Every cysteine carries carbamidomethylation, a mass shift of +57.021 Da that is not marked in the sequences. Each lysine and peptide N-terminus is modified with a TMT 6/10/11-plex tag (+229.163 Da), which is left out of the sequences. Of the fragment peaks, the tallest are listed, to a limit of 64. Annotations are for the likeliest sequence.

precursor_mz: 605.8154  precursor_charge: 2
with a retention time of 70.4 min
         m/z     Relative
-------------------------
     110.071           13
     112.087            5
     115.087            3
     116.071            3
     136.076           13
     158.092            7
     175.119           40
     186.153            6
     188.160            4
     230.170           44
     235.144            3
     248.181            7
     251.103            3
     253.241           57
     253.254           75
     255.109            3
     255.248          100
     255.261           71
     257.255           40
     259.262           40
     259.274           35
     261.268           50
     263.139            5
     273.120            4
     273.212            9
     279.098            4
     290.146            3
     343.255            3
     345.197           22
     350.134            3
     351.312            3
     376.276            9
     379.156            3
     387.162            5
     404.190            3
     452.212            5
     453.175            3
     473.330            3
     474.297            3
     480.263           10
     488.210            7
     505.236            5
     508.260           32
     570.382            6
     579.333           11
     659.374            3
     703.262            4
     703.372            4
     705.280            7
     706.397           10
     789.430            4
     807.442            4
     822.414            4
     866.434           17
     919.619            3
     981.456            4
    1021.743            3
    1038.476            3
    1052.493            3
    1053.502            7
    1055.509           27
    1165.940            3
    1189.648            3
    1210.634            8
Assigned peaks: [(112.087, "imm(R-NH3)"), (136.076, "imm(Y)"), (158.092, "y1-NH3"), (175.119, "y1"), (230.170, "tag ion"), (273.120, "y2-NH3"), (290.146, "y2"), (345.197, "b1"), (387.162, "y3-NH3"), (404.190, "y3"), (480.263, "a2"), (488.210, "y4-NH3"), (505.236, "y4"), (508.260, "b2"), (579.333, "a3"), (703.372, "y6"), (706.397, "b4"), (789.430, "b5-H2O"), (807.442, "b5"), (866.434, "y7"), (1210.634, "prec")]
Proposed peptide: DYVVTNDR (99%)
Mods: only the fixed ones; Elemental formula: C49[13C]4H84N13[15N]O18; Error: -2.5 ppm; Explained intensity: 29%; Bonds covered: 6 of 7; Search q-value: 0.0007; Order taken from the database: none

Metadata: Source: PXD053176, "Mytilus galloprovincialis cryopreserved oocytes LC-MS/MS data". Organism of origin: Mytilus galloprovincialis. The sample: material: oocytes; multiplexed conditions: seawater control, DMSO 1.5 M, ethylene glycol 1.5 M, each cryoprotectant with flash freezing or monitored slow freezing; fraction: 5. Protein digestion was performed with trypsin. Instrument = LTQ Orbitrap Elite.